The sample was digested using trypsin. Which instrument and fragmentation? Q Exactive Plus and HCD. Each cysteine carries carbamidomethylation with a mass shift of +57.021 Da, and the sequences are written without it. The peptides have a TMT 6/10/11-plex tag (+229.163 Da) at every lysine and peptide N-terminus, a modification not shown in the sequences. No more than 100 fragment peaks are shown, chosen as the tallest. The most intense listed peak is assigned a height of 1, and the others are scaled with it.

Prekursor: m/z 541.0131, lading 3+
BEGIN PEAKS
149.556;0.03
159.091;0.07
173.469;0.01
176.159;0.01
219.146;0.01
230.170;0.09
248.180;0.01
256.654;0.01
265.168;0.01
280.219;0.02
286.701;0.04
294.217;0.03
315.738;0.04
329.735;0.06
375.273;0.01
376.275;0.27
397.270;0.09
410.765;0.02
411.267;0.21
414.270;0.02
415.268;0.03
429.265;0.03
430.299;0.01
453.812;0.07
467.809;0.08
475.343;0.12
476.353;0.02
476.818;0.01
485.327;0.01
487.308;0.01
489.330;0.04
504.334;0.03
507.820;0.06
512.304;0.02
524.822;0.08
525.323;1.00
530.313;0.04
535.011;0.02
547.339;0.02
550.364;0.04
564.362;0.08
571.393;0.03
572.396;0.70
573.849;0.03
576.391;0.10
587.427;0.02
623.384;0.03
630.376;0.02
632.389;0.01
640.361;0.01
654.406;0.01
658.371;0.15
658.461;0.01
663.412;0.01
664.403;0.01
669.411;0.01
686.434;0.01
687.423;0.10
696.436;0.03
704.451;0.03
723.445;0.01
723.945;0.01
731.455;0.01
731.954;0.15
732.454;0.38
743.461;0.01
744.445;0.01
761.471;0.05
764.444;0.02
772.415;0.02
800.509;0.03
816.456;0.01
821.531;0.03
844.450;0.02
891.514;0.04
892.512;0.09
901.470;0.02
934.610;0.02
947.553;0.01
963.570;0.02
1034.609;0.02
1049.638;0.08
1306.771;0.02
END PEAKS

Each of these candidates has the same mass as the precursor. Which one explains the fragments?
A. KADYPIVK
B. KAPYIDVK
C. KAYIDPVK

KAYIDPVK, labeled C.

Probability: 0.99
Peak identities: tag ion at 230.17 | y3^2 at 286.70 | b1^2 at 294.22 | b2^2 at 329.74 | y1 at 376.28 | b3^2 at 411.27 | b4^2 at 467.81 | y2 at 475.34 | b5^2 at 525.32 | precursor-H2O^3 at 535.01 | y3 at 572.40 | b6^2 at 573.85 | b1 at 587.43 | b7^2 at 623.38 | b2 at 658.46 | y4-H2O at 669.41 | y4 at 687.42 | y5 at 800.51 | b3 at 821.53 | b4 at 934.61 | y6 at 963.57 | y7 at 1034.61 | b5 at 1049.64